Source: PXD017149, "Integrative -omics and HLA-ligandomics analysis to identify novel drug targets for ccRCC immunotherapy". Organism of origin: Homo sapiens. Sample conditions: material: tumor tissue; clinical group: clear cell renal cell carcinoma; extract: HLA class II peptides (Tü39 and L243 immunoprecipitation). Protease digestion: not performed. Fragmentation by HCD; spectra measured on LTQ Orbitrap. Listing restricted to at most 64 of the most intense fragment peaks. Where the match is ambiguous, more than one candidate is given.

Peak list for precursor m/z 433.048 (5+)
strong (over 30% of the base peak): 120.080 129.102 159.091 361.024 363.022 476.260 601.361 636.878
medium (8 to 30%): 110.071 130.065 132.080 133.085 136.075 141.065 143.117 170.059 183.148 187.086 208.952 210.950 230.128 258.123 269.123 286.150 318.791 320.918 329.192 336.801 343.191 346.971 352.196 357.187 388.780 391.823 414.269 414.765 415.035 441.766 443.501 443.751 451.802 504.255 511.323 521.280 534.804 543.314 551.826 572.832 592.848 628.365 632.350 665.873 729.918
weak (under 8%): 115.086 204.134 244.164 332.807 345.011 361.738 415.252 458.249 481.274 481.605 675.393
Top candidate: ERAFKAWAVARLSQRFPK [99%]
Modifications: none
Formula: C100H157N31O23
Calculated mass: 2160.2069 Da
Matched intensity: 48%
Bonds covered: 10 of 17
Source protein: Albumin (ALB, P02768)
Organism: Homo sapiens
Precursor neutral mass: 2160.204 Da
Order not shown by the fragments: E1-R2, A10-S13, Q14-F16, P17-K18
Ion assignments: 129.102 -> y1-H2O+, 636.878 -> y11++, 159.091 -> W immonium, 120.080 -> F immonium, 476.260 -> a4+, 601.361 -> y10++, 504.255 -> b4+, 632.350 -> b5+, 357.187 -> b3+, 343.191 -> b6-H2O++, 551.826 -> y9++, 521.280 -> b9-H2O++, 628.365 -> y11-NH3++, 729.918 -> y12++, 286.150 -> b2+, 269.123 -> b2-NH3+, 329.192 -> a3+, 543.314 -> y9-NH3++, 352.196 -> b6++, 592.848 -> y10-NH3++, 244.164 -> y2+, 675.393 -> y5+